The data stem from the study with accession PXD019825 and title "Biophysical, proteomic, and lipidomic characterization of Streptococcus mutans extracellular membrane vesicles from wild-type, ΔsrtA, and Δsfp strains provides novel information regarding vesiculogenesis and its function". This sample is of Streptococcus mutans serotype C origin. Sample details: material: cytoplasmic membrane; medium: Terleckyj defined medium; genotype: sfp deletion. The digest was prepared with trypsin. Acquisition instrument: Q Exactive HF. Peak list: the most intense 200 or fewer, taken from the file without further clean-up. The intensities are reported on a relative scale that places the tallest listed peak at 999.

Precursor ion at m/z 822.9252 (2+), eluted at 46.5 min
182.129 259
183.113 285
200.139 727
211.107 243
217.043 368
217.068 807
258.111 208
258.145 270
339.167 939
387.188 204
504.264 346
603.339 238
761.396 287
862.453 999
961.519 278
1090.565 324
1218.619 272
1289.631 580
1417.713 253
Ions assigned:
  504.264 y4+
  603.339 y5+
  761.396 y7+
  862.453 y8+
  961.519 y9+
  1090.565 y10+
  1218.619 y11+
  1289.631 y12+
  1417.713 y13+
  258.145 y2-H2O+
  387.188 y3-H2O+
  211.107 b2-NH3+
  339.167 b3-NH3+
  200.139 a2+
  258.111 int. QE
Top hit: QVQAQEVTSAVVEEK, probability 99%
Modifications: none
Elemental formula: C69H117N19O27
Monoisotopic mass: 1643.8366 Da
Intensity explained: 78%
Cleavages seen: 9 of 14
Precursor neutral mass: 1643.836 Da
Order taken from the database: Q1-V2, S9-A10, V12-K15